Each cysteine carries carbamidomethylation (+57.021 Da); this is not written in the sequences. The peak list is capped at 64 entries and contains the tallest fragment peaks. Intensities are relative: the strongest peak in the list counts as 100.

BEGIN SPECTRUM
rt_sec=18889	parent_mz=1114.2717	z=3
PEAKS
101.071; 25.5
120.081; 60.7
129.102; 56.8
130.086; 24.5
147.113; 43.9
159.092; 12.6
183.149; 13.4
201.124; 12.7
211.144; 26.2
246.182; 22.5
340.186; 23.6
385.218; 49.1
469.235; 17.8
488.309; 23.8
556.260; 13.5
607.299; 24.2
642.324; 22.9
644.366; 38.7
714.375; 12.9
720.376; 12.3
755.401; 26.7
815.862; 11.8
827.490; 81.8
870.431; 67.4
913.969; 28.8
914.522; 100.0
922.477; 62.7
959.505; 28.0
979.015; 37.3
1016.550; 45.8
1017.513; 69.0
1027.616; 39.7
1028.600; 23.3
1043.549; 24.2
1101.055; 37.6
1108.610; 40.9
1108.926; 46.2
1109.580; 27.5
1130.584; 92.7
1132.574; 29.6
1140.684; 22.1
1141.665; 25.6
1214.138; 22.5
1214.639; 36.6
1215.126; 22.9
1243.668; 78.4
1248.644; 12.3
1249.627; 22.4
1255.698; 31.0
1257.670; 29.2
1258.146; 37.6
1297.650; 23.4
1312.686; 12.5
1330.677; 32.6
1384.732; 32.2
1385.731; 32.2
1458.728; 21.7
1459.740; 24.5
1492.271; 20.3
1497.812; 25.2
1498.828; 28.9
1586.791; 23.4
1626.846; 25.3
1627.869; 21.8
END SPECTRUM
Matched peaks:
mz,ion
147.113,y1 +K
246.182,y2 +V
488.309,y4 +EL
827.490,y7 +PLE
914.522,y8 +S
1027.616,y9 +L
1140.684,y10 +L
1255.698,y11 +D
1384.732,y12 +E
1497.812,y13 +L
385.218,b3 +RLD
642.324,b5 +QE
755.401,b6 +L
870.431,b7 +D
1017.513,b8 +F
1130.584,b9 +I
1243.668,b10 +L
1330.677,b11 +S
1586.791,b13 +QQ
922.477,b15 2+ +KE
979.015,b16 2+ +L
1043.549,b17 2+ +E
1101.055,b18 2+ +D
1214.138,b20 2+ +LL
1257.670,b21 2+ +S
129.102,y1-H2O
130.086,y1-NH3
1312.686,b11-H2O
913.969,b15-NH3 2+
1248.644,b21-H2O 2+
1297.650,b22-NH3 2+
1108.610,precursor-NH3 3+
183.149,internal PL-CO
201.124,internal LS
211.144,internal PL
340.186,internal PLE
101.071,Q immonium
120.081,F immonium
1214.639,b20 2+ M+1
1385.731,y12 M+1
1498.828,y13 M+1
First choice: RLDQELDFILSQQKELEDLLSPLEELVK (99%)
Modified residues: none
Molecular formula: C149H246N36O50
Matched intensity: 73%
Cleavages seen: 19 of 27
Residues the ladder does not order: R1-D3, Q4-E5, K14-E15, P22-E24, E25-L26

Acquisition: Organism of origin: Homo sapiens. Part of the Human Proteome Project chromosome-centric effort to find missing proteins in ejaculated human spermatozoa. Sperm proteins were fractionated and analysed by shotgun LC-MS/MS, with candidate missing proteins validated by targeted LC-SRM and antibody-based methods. Sample details: material: ejaculated spermatozoa. For digestion, trypsin was used. The spectra were recorded with HCD fragmentation.